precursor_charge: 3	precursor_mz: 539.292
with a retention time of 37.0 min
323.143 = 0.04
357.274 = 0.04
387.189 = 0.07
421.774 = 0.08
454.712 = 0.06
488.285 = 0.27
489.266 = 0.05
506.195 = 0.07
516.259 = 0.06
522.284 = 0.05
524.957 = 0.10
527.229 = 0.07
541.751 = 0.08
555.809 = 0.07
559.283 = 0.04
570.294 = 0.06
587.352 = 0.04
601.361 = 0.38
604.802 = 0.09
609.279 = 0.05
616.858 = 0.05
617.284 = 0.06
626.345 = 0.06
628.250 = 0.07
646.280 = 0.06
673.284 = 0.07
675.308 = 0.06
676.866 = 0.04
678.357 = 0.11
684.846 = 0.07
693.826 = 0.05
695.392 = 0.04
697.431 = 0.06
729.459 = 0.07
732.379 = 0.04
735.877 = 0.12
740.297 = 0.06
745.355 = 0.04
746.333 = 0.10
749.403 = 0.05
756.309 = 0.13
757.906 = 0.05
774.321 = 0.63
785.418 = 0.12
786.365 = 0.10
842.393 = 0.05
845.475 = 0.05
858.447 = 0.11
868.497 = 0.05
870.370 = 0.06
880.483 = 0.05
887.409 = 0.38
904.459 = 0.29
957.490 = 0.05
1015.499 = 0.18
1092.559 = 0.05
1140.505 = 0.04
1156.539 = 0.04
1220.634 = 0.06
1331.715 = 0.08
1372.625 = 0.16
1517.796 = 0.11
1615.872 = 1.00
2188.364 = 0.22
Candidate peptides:
  TEEREQ(+0.98)IKLLNNK, high, 98%
Molecular formula: C68H118N20O25; Share of listed intensity explained: 34%; Bonds covered: 7 of 12; Species: Homo sapiens; Residues whose order the peaks leave open: E2-E5, L10-N11, N12-K13
Annotation: [(323.143, "b5^2"), (421.774, "y7^2"), (488.285, "y4"), (601.361, "y5"), (628.250, "b5-NH3"), (678.357, "b11^2"), (729.459, "y6"), (756.309, "b6-H2O"), (757.906, "y12^2"), (774.321, "b6"), (870.370, "b7-NH3"), (887.409, "b7"), (1015.499, "b8")]

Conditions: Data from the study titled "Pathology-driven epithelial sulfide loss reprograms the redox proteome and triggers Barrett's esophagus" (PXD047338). The origin of the sample is Homo sapiens. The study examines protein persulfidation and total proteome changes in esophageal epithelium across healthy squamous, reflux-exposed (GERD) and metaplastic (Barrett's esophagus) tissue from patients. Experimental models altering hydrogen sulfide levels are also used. Sample details: material: esophageal biopsy. Protease: trypsin. Tandem mass spectra were obtained on timsTOF Pro 2.